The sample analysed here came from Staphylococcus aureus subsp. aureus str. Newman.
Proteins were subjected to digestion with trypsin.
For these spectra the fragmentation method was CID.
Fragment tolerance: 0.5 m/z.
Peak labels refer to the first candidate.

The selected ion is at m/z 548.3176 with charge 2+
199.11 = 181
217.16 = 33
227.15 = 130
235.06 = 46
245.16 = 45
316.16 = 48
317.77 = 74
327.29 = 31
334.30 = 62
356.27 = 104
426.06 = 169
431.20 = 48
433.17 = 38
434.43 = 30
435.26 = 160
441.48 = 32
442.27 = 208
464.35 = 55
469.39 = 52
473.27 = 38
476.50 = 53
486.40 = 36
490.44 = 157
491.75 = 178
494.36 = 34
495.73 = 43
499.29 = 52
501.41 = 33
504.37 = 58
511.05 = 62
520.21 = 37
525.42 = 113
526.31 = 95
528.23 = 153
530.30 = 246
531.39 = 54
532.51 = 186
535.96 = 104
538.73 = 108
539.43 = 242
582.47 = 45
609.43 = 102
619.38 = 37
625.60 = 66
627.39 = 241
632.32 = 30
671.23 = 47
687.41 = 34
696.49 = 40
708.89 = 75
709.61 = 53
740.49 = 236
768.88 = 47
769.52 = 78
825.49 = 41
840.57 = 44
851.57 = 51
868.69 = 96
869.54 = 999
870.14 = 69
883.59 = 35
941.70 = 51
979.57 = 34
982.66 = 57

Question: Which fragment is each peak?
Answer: y3 (327.29), y4 (464.35), y5 (627.39), y6 (740.49), y7 (869.54), y7^2+ (435.26), y8 (982.66), y8^2+ (491.75), b2 (227.15), b3 (356.27), b4 (469.39), b6 (769.52), b7 (840.57), b8 (941.70), y5-18 (609.43), y7-18 (851.57), a2 (199.11), prec-18^2+ (539.43)

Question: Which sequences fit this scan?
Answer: IIEIYHATK(+8) - 99%